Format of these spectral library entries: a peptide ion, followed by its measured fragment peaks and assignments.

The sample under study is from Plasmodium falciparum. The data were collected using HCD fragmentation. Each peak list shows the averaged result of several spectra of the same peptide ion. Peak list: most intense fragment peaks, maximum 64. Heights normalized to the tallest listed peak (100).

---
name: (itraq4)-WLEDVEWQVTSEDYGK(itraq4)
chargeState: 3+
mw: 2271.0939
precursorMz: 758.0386
mzs: [129.102,130.065,132.081,136.076,145.108,145.113,159.092,170.060,171.076,173.129,175.119,181.061,182.129,183.113,183.150,187.087,189.087,199.072,200.140,201.124,204.113,211.108,211.144,212.103,217.082,228.134,245.077,270.124,291.215,298.119,300.119,311.172,312.156,315.146,331.190,332.109,348.237,404.299,444.274,509.297,510.300,511.301,545.321,551.771,573.316,626.328,686.341,688.344,737.360,755.371,787.413,824.393,842.403,888.461,889.463,898.443,914.451,916.455,925.439,943.451,1042.519,1074.540,1102.534,1230.593]
intensities: [7,24,27,21,13,4,85,22,5,5,8,3,3,6,5,12,5,4,6,7,6,3,4,5,4,6,3,5,35,23,3,3,3,13,12,4,53,8,7,5,6,70,3,5,19,36,6,77,7,17,41,3,34,5,6,2,6,100,5,46,16,3,8,7]
assignment: [null,null,null,"imm Y","intact tag",null,"imm W",null,"internal-TS-H2O","internal-VT-CO",null,null,null,"internal-VT-H2O",null,null,"internal-TS","internal-SE-H2O","internal-QV-CO","internal-VT",null,null,null,null,"internal-SE","internal-QV","internal-ED",null,"y1",null,null,null,null,"internal-WQ","b1","internal-SED","y2",null,"b2",null,null,"y3","a3",null,"b3","y4",null,"b4","y5-H2O","y5","b5","y6-H2O","y6","a6","a6 13C","b6-H2O",null,"b6","y7-H2O","y7","y8","a7","b7","b8"]
Match probability: 0.99

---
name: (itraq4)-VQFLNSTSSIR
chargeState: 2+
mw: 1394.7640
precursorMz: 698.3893
mzs: [110.071,129.102,136.076,141.102,143.109,145.109,147.113,158.092,171.077,173.129,175.119,201.124,212.103,216.182,226.119,228.135,244.093,244.178,288.204,291.215,372.237,375.236,388.268,402.247,405.259,420.258,462.271,491.311,502.274,519.306,541.313,563.317,567.800,604.396,632.388,650.348,664.345,689.386,689.880,746.438,747.369,764.391,815.460,833.468,877.476,888.450,1024.548,1135.583,1152.604,1251.673]
intensities: [18,8,11,3,4,100,5,6,2,3,29,3,3,21,4,6,3,24,4,31,30,4,8,6,3,6,7,17,3,32,5,7,3,4,12,18,2,8,20,6,5,36,3,3,37,3,37,12,40,35]
assignment: [null,null,null,null,null,"intact tag",null,"y1-NH3",null,"internal-SI-CO","y1","internal-SI",null,"a1",null,"internal-LN",null,"b1","y2",null,"b2","y3",null,null,null,null,"y4","a3",null,"b3",null,"y5","y10-H2O²⁺","a4","b4","y6",null,"parent-H2O²⁺","parent-NH3²⁺","b5","y7-NH3","y7","b6-H2O","b6","y8",null,"y9","y10-NH3","y10",null]
Match probability: 0.99

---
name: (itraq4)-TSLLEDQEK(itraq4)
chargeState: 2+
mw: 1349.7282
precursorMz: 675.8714
mzs: [110.072,136.076,143.109,145.109,163.119,175.119,200.140,201.124,218.161,228.135,228.182,230.199,243.135,244.093,246.157,246.193,258.194,289.212,291.215,305.195,315.179,333.190,400.269,402.248,404.300,416.263,418.279,420.258,428.263,430.244,446.274,512.297,530.307,531.290,531.358,548.317,559.358,632.420,653.860,657.862,658.400,663.344,665.867,666.367,666.868,688.401,774.376,792.387,803.428,905.471,931.487,1018.556,1060.528,1078.539,1105.587,1188.625,1205.632,1206.634]
intensities: [15,8,2,39,3,11,3,4,21,5,8,5,3,4,20,3,6,3,100,3,5,20,6,13,13,5,27,23,12,4,47,2,14,35,7,37,23,29,4,5,11,32,3,4,16,14,9,37,22,35,5,11,5,2,24,7,5,46]
assignment: [null,null,null,"intact tag",null,null,null,"internal-SL","a1",null,null,null,"internal-LE","internal-DQ","b1",null,null,null,"y1","a2","b2-H2O","b2",null,"y2-H2O",null,null,"a3","y2","b3-H2O",null,"b3",null,"y3-H2O","y3-NH3","a4","y3","b4",null,null,null,null,"y4",null,null,"parent-H2O²⁺","b5","y5-H2O","y5","b6","y6","b7","y7","b8",null,"y8",null,null,null]
Match probability: 0.99

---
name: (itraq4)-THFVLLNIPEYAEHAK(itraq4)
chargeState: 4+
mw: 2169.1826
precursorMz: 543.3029
mzs: [102.055,110.072,129.103,136.076,143.119,145.108,155.118,175.120,183.114,199.109,199.181,200.140,207.114,211.109,227.104,227.176,228.135,235.109,250.160,251.650,265.120,265.647,291.216,301.184,305.677,314.682,315.181,338.149,341.220,350.201,357.726,362.254,363.523,365.207,371.724,383.218,388.270,390.168,404.301,419.277,428.267,431.733,439.767,461.205,485.288,487.249,496.255,499.314,502.292,526.771,530.287,590.249,601.366,610.346,628.357,629.357,699.394,727.308,742.441,855.526,862.459,969.569,991.502,1088.555]
intensities: [8,29,10,46,10,17,8,6,14,40,13,39,7,7,60,11,33,7,21,6,7,36,100,42,7,8,52,6,15,10,7,76,12,7,41,47,13,22,12,10,8,32,15,8,13,10,14,51,14,6,59,8,6,9,22,71,24,6,36,7,22,9,9,23]
assignment: ["imm E","imm H",null,"imm Y",null,"intact tag",null,null,null,"internal-PE-CO","internal-LL-CO","internal-LN-CO","internal-YA-CO",null,"internal-PE","internal-LL","internal-LN","internal-YA","y3²⁺",null,null,"b3²⁺","y1",null,"y4-H2O²⁺","y4²⁺","b4²⁺","internal-AEH","internal-LLN","y5²⁺",null,"y2","y8³⁺","b2-H2O","b5²⁺","b2",null,"internal-PEY",null,null,"b6²⁺","y6²⁺",null,"internal-PEYA","b7²⁺","y7-H2O²⁺","y7²⁺","y3","a3",null,"b3","internal-PEYAE","a4","y4-H2O","y4","b4","y5","internal-PEYAEH","b5","b6","y6","b7","y7","y8"]
Match probability: 0.99

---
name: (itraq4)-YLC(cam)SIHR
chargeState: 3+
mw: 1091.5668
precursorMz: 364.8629
mzs: [110.072,111.056,128.108,129.103,130.098,133.044,136.076,138.067,138.092,139.051,140.083,143.110,145.109,155.094,155.119,156.077,156.593,157.062,157.109,158.093,163.120,166.062,173.129,175.120,180.089,183.114,197.135,201.125,213.136,217.110,234.125,234.137,235.120,249.161,251.152,252.147,277.142,278.126,280.179,291.217,294.169,295.153,308.174,312.179,320.174,325.202,338.184,393.264,404.302,408.238,421.259,425.264,438.286,490.281,494.287,495.269,512.297,553.296,559.302,577.315,581.288,650.313,655.303,672.328]
intensities: [98,4,1,9,5,35,36,4,3,2,8,2,40,10,2,16,25,2,10,23,3,5,6,100,9,2,5,3,3,2,4,9,7,4,9,11,12,11,11,26,14,13,43,75,4,3,2,3,5,1,14,19,17,22,3,1,21,5,4,3,5,6,2,7]
assignment: ["imm H",null,null,null,null,"imm C(cam)","imm Y",null,null,null,null,null,"intact tag",null,null,null,"y2²⁺",null,"y1-H2O","y1-NH3",null,null,"internal-SI-CO","y1",null,"internal-SI-H2O",null,"internal-SI","y3²⁺",null,null,null,null,null,"internal-IH",null,null,null,"a1",null,"y2-H2O","y2-NH3","b1","y2","internal-SIH-H2O",null,"internal-SIH","a2",null,"y3-NH3","b2","y3",null,null,"y4-H2O","y4-NH3","y4","a3",null,null,"b3","b4-H2O","y5-NH3","y5"]
Match probability: 0.99

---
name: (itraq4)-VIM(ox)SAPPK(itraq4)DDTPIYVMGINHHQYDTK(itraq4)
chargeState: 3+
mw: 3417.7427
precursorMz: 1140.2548
mzs: [110.071,136.076,145.108,175.119,183.149,211.144,216.182,228.182,244.177,266.125,275.125,291.215,301.199,329.266,357.262,374.207,374.252,392.262,440.299,467.310,468.237,485.284,504.297,507.289,509.322,527.331,536.768,544.215,573.320,580.359,582.337,591.330,598.367,600.310,634.372,644.355,662.369,670.353,679.350,679.865,681.276,697.364,701.358,721.383,730.386,768.401,770.418,780.400,781.391,798.412,835.458,895.465,917.476,935.471,980.563,1008.548,1072.526,1143.615,1171.610,1186.570,1270.681,1356.680,1379.194,1487.715]
intensities: [23,7,44,9,5,5,26,8,52,8,6,34,7,9,42,6,4,100,15,12,4,5,18,16,13,5,5,9,13,13,18,17,7,10,5,19,12,29,6,8,4,40,5,5,5,4,7,19,17,42,6,4,5,40,7,10,12,4,9,11,6,11,6,7]
assignment: ["imm H","imm Y","intact tag",null,"internal-PI-CO","internal-PI","a1",null,"b1","internal-HQ","internal-HH","y1",null,"a2","b2","internal-PIY","y2-H2O","y2","b3-CH4SO","internal-PPK(itraq4)","y6²⁺","internal-PK(itraq4)D","b3","y3",null,"b4-CH4SO","y7²⁺","internal-HQYD","b4-H2O",null,"internal-PPK(itraq4)D","b4","b5-CH4SO","internal-PK(itraq4)DD","a5","b5-H2O","b5","y4",null,"b10²⁺",null,"internal-PPK(itraq4)DD","internal-PK(itraq4)DDT","b11-H2O²⁺","b11²⁺",null,null,"y5-H2O","y5-NH3","y5","b13²⁺",null,null,"y6",null,null,"y7",null,null,"y8",null,"y10","y21²⁺","y11"]
Match probability: 0.99